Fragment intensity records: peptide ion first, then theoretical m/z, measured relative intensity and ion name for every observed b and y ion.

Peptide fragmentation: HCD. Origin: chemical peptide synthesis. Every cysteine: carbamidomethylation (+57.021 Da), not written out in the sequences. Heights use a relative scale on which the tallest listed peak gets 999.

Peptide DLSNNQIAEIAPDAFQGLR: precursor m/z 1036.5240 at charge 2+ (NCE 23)
175.119 37 y1+
345.224 37 y3+
672.295 111 b6+
691.389 37 y6+
785.379 259 b7+
856.416 148 b8+
903.468 999 y8+
974.505 962 y9+
985.458 148 b9+
1087.589 222 y10+
1098.543 407 b10+
1169.580 333 b11+
1216.632 222 y11+
1287.669 518 y12+
1400.753 74 y13+

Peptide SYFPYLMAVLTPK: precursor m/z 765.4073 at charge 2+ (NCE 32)
147.113 50 y1+
244.166 390 y2+
251.103 899 b2+
345.213 210 y3+
398.171 90 b3+
458.297 100 y4+
557.366 100 y5+
566.825 370 y10++
628.403 220 y6+
640.360 120 y11++
759.443 310 y7+
872.527 400 y8+
1035.591 330 y9+
1132.643 999 y10+
1279.712 110 y11+

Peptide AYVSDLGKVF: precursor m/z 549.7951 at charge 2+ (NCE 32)
166.086 440 y1+
235.108 999 b2+
265.155 60 y2+
334.176 120 b3+
393.250 80 y3+
421.208 20 b4+
450.271 180 y4+
536.235 20 b5+
563.355 150 y5+
649.319 40 b6+
678.382 100 y6+
706.341 30 b7+
765.414 450 y7+
834.436 30 b8+
864.483 230 y8+
933.504 110 b9+

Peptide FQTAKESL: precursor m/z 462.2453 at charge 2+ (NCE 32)
132.102 270 y1+
219.134 140 y2+
276.134 619 b2+
348.177 30 y3+
377.182 80 b3+
476.271 559 y4+
547.309 330 y5+
648.356 999 y6+
705.357 60 b6+
776.415 100 y7+

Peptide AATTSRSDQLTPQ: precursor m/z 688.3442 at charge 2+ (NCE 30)
147.076 130 y1+
244.129 999 y2+
345.177 60 y3+
566.783 20 y10++
588.310 10 b6+
790.369 40 b8+
918.428 30 b9+
1031.512 50 y9+
1132.559 320 y10+

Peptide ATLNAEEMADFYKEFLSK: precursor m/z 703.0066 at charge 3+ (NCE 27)
147.113 40 y1+
173.092 300 b2+
234.145 110 y2+
286.176 30 b3+
347.229 40 y3+
400.219 60 b4+
471.256 50 b5+
494.297 50 y4+
531.287 50 y8++
588.800 30 y9++
623.340 40 y5+
624.319 70 y10++
689.839 170 y11++
751.435 50 y6+
754.361 260 y12++
818.882 450 y13++
854.400 709 y14++
911.422 999 y15++
914.498 50 y7+
967.964 589 y16++
1018.488 30 y17++
1061.567 50 y8+
1176.594 80 y9+
1247.631 70 y10+
1378.671 30 y11+
1507.714 40 y12+

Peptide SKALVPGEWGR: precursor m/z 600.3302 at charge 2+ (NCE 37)
175.119 70 y1+
216.134 200 b2+
232.140 20 y2+
287.171 140 b3+
327.203 40 b7++
351.172 20 y6++
400.255 100 b4+
418.220 160 y3+
499.324 50 b5+
547.262 10 y4+
604.284 40 y5+
701.337 999 y6+
800.405 190 y7+
913.489 160 y8+
984.526 260 y9+

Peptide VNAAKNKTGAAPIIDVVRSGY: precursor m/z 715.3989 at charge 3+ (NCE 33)
182.081 150 y1+
214.119 440 b2+
239.103 10 y2+
285.156 280 b3+
326.135 20 y3+
356.193 70 b4+
482.236 100 y4+
484.288 20 b5+
513.788 30 b11++
559.814 240 y10++
562.315 80 b12++
581.304 240 y5+
595.332 20 y11++
598.331 50 b6+
618.857 50 b13++
680.373 490 y6+
726.426 30 b7+
732.912 20 b15++
773.933 20 y15++
782.446 20 b16++
795.400 859 y7+
830.954 20 y16++
895.002 30 y17++
908.484 999 y8+
930.521 40 y18++
955.532 60 b10+
966.039 40 y19++
1021.568 260 y9+
1023.061 30 y20++
1026.569 200 b11+
1118.620 639 y10+
1189.658 60 y11+
1236.706 20 b13+
1260.695 20 y12+
1317.716 70 y13+
1418.764 40 y14+

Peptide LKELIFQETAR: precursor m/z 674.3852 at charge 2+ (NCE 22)
242.186 500 b2+
371.229 250 b3+
484.313 250 b4+
597.397 500 b5+
617.843 500 y10++
751.373 999 y6+
864.457 500 y7+
977.541 500 y8+
1106.584 999 y9+

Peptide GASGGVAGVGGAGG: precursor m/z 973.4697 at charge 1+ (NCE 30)
133.061 50 y2+
204.098 80 y3+
216.098 70 b3+
261.119 110 y4+
318.141 519 y5+
330.141 230 b5+
417.209 190 y6+
429.209 659 b6+
474.231 829 y7+
500.246 390 b7+
545.268 999 y8+
557.268 899 b8+
644.336 70 y9+
656.336 769 b9+
701.358 90 y10+
713.358 240 b10+
770.379 260 b11+
841.416 280 b12+
845.411 70 y12+
898.438 130 b13+

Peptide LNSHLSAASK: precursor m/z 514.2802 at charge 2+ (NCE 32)
147.113 410 y1+
228.134 470 b2+
234.145 509 y2+
305.182 170 y3+
315.166 100 b3+
357.201 579 y7++
362.193 20 b7++
376.219 130 y4+
400.717 749 y8++
441.227 50 b9++
452.225 260 b4+
457.738 999 y9++
463.251 659 y5+
565.309 230 b5+
576.335 809 y6+
652.341 110 b6+
713.394 470 y7+
723.378 160 b7+
794.416 240 b8+
800.426 789 y8+
881.448 100 b9+
914.469 270 y9+

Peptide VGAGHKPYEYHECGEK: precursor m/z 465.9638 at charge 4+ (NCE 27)
147.113 20 y1+
157.097 30 b2+
380.158 30 y6++
437.849 20 y10+++
461.690 50 y7++
493.208 20 y4+
526.233 30 y12+++
545.240 60 y13+++
568.919 160 y14+++
587.927 999 y15+++
607.743 10 y9++
622.250 30 y5+
656.269 130 y10++
720.317 40 y11++
759.309 20 y6+
817.357 20 y13++
922.372 10 y7+

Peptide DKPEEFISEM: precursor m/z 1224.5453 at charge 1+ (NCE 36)
150.058 70 y1+
244.129 809 b2+
279.101 100 y2+
341.182 140 b3+
366.133 250 y3+
470.225 350 b4+
479.217 80 y4+
599.267 689 b5+
626.285 80 y5+
746.336 999 b6+
755.328 20 y6+
859.420 769 b7+
946.452 220 b8+
981.423 480 y8+
1075.494 200 b9+
1109.518 140 y9+